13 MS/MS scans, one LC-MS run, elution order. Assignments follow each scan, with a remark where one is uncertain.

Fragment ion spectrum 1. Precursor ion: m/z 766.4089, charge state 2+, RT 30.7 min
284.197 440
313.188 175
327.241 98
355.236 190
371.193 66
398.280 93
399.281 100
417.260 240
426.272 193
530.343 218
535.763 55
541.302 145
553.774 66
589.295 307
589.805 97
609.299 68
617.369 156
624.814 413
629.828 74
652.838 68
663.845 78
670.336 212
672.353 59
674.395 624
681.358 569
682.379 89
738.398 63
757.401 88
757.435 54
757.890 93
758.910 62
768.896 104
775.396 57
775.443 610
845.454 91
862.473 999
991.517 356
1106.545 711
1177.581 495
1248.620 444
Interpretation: GLLAADESTGSIGK[Carbamidomethyl]R [70%] or something unlisted [30%]
What each peak is:
- 284.197: b3
- 327.241: a4
- 355.236: b4
- 371.193: int LAAD
- 398.280: a5
- 417.260: y3
- 426.272: b5
- 530.343: y4
- 541.302: b6
- 553.774: y10^2
- 589.295: y11^2
- 617.369: y5
- 624.814: y12^2
- 670.336: b7
- 672.353: y13-H2O^2
- 674.395: y6
- 681.358: y13^2
- 757.401: parent-H2O^2
- 757.435: y7-H2O
- 757.890: parent-NH3^2
- 775.443: y7
- 845.454: y8-NH3
- 862.473: y8
- 991.517: y9
- 1106.545: y10
- 1177.581: y11
- 1248.620: y12

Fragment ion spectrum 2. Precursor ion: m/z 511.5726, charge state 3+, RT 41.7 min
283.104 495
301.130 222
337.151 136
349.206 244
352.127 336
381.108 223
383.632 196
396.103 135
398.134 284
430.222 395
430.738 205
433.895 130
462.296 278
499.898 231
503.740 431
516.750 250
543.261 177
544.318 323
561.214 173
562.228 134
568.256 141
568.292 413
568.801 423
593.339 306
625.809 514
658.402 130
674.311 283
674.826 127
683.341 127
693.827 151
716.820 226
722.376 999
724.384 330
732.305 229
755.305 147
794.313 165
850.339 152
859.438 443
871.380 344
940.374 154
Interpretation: E[Dehydrated]GNDLYHEMITTK [65%] or EGND[Dehydrated]LYHEMITTK [20%] or something unlisted [15%]
Positional isomers that this scan does not fully resolve.
What each peak is under the best match:
- 283.104: b3
- 301.130: int YH
- 349.206: y3
- 381.108: b4-NH3
- 398.134: b4
- 430.222: y7^2
- 462.296: y4
- 543.261: int LYHE
- 561.214: int YHEM
- 568.292: y9^2
- 593.339: y5
- 625.809: y10^2
- 674.311: y11-NH3^2
- 722.376: y6
- 794.313: b7-NH3
- 859.438: y7
- 940.374: b8

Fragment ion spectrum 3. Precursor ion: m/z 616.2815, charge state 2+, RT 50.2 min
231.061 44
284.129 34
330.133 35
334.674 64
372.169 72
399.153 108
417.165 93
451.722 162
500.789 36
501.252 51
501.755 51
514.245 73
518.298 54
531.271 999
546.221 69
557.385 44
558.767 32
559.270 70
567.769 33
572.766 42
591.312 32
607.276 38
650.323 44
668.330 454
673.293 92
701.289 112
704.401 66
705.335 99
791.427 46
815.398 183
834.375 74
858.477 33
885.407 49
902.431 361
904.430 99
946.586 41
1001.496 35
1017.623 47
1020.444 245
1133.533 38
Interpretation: DDVSFHPC[Carbamidomethyl]VR [99%]
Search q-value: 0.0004; Order not shown by the fragments: P7-R10
What each peak is:
- 231.061: b2
- 330.133: b3
- 372.169: int SFH
- 399.153: b4-H2O
- 417.165: b4
- 451.722: y7^2
- 501.252: y8^2
- 501.755: y8^2+i
- 514.245: y4-NH3
- 531.271: y4
- 546.221: b5-H2O
- 558.767: y9^2
- 607.276: parent-H2O^2
- 668.330: y5
- 673.293: a6
- 701.289: b6
- 815.398: y6
- 885.407: y7-NH3
- 902.431: y7
- 1001.496: y8

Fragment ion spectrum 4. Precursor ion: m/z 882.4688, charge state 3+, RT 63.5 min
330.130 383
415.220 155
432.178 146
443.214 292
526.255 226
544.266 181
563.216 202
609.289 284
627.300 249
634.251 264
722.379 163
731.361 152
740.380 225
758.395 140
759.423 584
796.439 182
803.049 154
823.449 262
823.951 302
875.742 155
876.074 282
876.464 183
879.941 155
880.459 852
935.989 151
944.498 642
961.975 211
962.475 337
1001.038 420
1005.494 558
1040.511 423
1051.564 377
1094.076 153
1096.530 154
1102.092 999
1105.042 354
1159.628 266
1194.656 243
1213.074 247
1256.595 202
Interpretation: no reliable match

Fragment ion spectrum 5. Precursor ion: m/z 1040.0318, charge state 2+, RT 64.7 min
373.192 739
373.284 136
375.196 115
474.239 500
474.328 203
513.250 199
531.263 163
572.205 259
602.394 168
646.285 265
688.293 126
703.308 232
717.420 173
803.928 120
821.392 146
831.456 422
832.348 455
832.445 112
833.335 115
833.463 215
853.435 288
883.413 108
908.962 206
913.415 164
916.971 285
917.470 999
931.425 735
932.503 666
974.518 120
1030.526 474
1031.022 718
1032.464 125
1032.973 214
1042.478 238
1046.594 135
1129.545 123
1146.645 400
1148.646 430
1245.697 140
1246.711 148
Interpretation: M[Oxidation]IQSGNGEVTITNDGATILK selected as M+1 [90%]
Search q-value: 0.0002; Order not shown by the fragments: M1-E8, T10-I11, G15-A16, I18-K20
What each peak is:
- 373.284: y3
- 474.328: y4
- 602.394: y6
- 717.420: y7
- 831.456: y8
- 833.335: b8
- 932.503: y9
- 1030.526: parent-H2O^2
- 1031.022: parent-NH3^2
- 1146.645: y11
- 1245.697: y12

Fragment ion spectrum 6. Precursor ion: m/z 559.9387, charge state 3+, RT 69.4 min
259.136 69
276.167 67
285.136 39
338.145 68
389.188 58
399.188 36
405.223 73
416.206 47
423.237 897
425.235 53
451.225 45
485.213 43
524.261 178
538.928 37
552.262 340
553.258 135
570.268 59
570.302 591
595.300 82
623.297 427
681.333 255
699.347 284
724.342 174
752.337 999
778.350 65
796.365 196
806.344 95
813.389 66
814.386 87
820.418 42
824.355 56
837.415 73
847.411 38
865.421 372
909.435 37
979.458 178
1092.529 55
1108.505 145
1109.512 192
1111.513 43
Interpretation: EGVFHAE[Dehydrated]LNEFFTR [90%]
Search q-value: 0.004; Order not shown by the fragments: E1-H5, A6-E7, T13-R14
What each peak is:
- 276.167: y2
- 285.136: int FH
- 405.223: y3-H2O
- 423.237: y3
- 552.262: b5-H2O
- 570.268: b5
- 570.302: y4
- 681.333: y5-H2O
- 699.347: y5
- 724.342: a7
- 752.337: b7
- 796.365: y6-NH3
- 813.389: y6
- 847.411: b8-H2O
- 865.421: b8
- 979.458: b9
- 1108.505: b10
- 1109.512: b10+i

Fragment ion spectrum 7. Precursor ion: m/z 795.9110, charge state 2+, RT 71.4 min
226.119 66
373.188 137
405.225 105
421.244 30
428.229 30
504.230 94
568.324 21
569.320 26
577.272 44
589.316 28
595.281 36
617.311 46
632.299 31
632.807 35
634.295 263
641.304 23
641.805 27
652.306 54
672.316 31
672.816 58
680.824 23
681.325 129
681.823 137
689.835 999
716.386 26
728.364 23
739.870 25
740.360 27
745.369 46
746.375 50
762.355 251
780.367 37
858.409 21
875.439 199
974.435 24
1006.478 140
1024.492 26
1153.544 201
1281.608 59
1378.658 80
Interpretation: no confident match

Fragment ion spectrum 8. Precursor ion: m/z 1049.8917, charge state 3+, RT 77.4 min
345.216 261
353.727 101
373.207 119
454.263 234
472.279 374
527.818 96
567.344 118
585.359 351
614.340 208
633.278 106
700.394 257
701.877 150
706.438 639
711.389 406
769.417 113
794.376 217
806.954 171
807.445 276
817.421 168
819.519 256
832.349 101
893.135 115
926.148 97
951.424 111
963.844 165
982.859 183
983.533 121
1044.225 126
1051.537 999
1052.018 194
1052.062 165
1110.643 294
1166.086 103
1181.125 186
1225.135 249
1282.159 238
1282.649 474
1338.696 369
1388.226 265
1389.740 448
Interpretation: TTGIVLDSGDGVTHT[Dehydrated]VPIYEGYALPHAILR [15%] or TTGIVLDSGDGVT[Dehydrated]HTVPIYEGYALPHAILR [15%] or TTGIVLDSGD[Dehydrated]GVTHTVPIYEGYALPHAILR [10%] or something unlisted [60%]
Positional isomers that this scan does not fully resolve.
What each peak is under the best match:
- 345.216: a4
- 353.727: y6^2
- 373.207: b4
- 454.263: b5-H2O
- 472.279: b5
- 567.344: b6-H2O
- 585.359: b6
- 700.394: b7
- 701.877: y12^2
- 706.438: y6
- 769.417: b8-H2O
- 806.954: y14^2
- 819.519: y7
- 1044.225: parent-NH3^3
- 1110.643: y10
- 1181.125: y22^2
- 1282.159: y24^2
- 1338.696: y25^2
- 1388.226: y26^2

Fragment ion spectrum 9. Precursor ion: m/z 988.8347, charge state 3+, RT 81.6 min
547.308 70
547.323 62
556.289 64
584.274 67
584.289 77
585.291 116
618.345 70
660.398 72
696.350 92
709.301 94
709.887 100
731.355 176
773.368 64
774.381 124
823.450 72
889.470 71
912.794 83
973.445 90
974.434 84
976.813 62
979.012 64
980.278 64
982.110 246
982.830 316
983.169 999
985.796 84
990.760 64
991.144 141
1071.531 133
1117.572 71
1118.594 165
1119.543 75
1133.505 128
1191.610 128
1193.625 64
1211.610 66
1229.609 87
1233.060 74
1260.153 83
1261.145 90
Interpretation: EGLFHFDNSFRPVPLQQQ[Deamidated]YIGITEK [35%] or EGLFHFDNSFRPVPLQQ[Deamidated]QYIGITEK [25%] or EGLFHFDN[Deamidated]SFRPVPLQQQYIGITEK [15%] or EGLFHFDNSFRPVPLQ[Deamidated]QQYIGITEK [10%] or something unlisted [15%]
Positional isomers that this scan does not fully resolve.
What each peak is under the best match:
- 547.308: y5
- 556.289: a5
- 584.289: b5
- 660.398: y6
- 709.887: y12^2
- 731.355: b6
- 823.450: y7
- 982.830: parent-H2O^3
- 983.169: parent-NH3^3
- 1071.531: b18^2
- 1117.572: y19^2
- 1191.610: y10-NH3
- 1229.609: b21-NH3^2

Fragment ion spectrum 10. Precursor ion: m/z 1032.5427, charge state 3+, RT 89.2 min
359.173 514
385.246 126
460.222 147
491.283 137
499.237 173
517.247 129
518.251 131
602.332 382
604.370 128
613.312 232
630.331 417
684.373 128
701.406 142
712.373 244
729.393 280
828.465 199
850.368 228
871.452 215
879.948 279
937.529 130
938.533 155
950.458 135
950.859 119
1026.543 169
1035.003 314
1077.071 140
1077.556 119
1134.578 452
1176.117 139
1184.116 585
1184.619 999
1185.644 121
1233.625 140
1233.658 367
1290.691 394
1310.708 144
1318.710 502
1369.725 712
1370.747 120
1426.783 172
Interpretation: NMLTGLVVDSGDGVT[Dehydrated]HVVPVADGYLIGSSIK [15%] or NMLTGLVVDS[Dehydrated]GDGVTHVVPVADGYLIGSSIK [10%] or NMLTGLVVDSGD[Dehydrated]GVTHVVPVADGYLIGSSIK [5%] or NMLTGLVVDSGDGVTHVVPVAD[Dehydrated]GYLIGSSIK [5%] or something unlisted [65%]
Positional isomers that this scan does not fully resolve.
What each peak is under the best match:
- 359.173: b3
- 385.246: int LTGL
- 460.222: b4
- 491.283: y5
- 499.237: b5-H2O
- 517.247: b5
- 602.332: a6
- 604.370: y6
- 613.312: b6-NH3
- 630.331: b6
- 701.406: a7
- 712.373: b7-NH3
- 729.393: b7
- 828.465: b8
- 879.948: b18-H2O^2
- 937.529: y9
- 938.533: y19-H2O^2
- 1026.543: parent-H2O^3
- 1077.071: y22^2
- 1134.578: y23^2
- 1184.116: y24^2
- 1184.619: y24^2+i
- 1233.658: y25^2
- 1318.710: y27^2

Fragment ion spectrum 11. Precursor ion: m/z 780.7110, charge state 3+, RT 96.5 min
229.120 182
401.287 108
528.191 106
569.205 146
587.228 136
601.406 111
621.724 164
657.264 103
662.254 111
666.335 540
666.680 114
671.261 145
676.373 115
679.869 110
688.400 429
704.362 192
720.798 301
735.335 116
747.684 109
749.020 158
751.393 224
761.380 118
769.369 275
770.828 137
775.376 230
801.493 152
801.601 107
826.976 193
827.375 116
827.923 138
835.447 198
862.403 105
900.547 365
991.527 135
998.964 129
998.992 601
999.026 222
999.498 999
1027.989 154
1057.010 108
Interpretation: VQDDEVGDGTTSVVVLASELLR with a calcium ion in place of two protons (+37.947 Da); the site is not settled [40%] or something unlisted [60%]
What each peak is:
- 401.287: y3
- 587.228: b5
- 688.400: y6
- 801.493: y7
- 827.923: y16^2
- 900.547: y8
- 999.498: y19^2
- 1057.010: y20^2

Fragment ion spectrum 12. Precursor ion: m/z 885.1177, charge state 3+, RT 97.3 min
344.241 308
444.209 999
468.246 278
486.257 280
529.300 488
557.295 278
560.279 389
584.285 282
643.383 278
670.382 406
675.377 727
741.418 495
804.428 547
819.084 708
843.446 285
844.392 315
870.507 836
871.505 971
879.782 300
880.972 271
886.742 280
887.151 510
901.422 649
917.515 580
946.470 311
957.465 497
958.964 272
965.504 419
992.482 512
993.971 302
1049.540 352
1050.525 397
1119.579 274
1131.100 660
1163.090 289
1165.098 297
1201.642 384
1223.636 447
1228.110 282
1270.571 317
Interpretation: SLQDIIAILGMDELSDDDKLTVAR plus a sodium ion in place of a proton (+21.982 Da), site not determined [40%] or something unlisted [60%]
What each peak is:
- 444.209: b4
- 529.300: a5
- 557.295: b5
- 560.279: y10^2
- 670.382: b6
- 741.418: b7
- 917.515: y8
- 992.482: y18^2
- 1119.579: y10
- 1163.090: y21^2

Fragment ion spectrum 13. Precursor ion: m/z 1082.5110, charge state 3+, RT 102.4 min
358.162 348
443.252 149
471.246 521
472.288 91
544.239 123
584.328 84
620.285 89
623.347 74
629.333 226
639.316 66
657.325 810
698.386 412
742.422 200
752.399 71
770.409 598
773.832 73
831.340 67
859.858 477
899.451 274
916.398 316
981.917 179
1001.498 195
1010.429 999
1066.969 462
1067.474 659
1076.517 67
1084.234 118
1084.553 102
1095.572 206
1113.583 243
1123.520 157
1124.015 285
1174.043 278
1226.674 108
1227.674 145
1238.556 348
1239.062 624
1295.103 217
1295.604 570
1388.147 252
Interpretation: LDELWLETLLGMIGDC[Carbamidomethyl]FSHDSDPEPLS[Formyl]K [85%] or something unlisted [15%]
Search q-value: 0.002; Order not shown by the fragments: L1-E3, C16-F17, S18-D22, P23-K28
What each peak is:
- 358.162: b3
- 443.252: a4
- 471.246: b4
- 544.239: int DELW
- 620.285: y11^2
- 629.333: a5
- 639.316: b5-H2O
- 657.325: b5
- 698.386: y6
- 742.422: a6
- 752.399: b6-H2O
- 770.409: b6
- 773.832: y13^2
- 831.340: y14^2
- 859.858: y15^2
- 899.451: b7
- 916.398: y16^2
- 981.917: y17^2
- 1010.429: y18^2
- 1066.969: y19^2
- 1067.474: y19^2+i
- 1076.517: parent-H2O^3
- 1095.572: b9-H2O
- 1113.583: b9
- 1123.520: y20^2
- 1124.015: y20^2+i
- 1174.043: y21^2
- 1226.674: b10
- 1227.674: b10+i
- 1238.556: y22^2
- 1239.062: y22^2+i
- 1295.103: y23^2
- 1295.604: y23^2+i
- 1388.147: y24^2

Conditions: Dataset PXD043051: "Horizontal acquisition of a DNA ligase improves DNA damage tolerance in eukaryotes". Biological source: Adineta vaga. The enzyme used for digestion was trypsin. The peptides were measured on timsTOF Pro.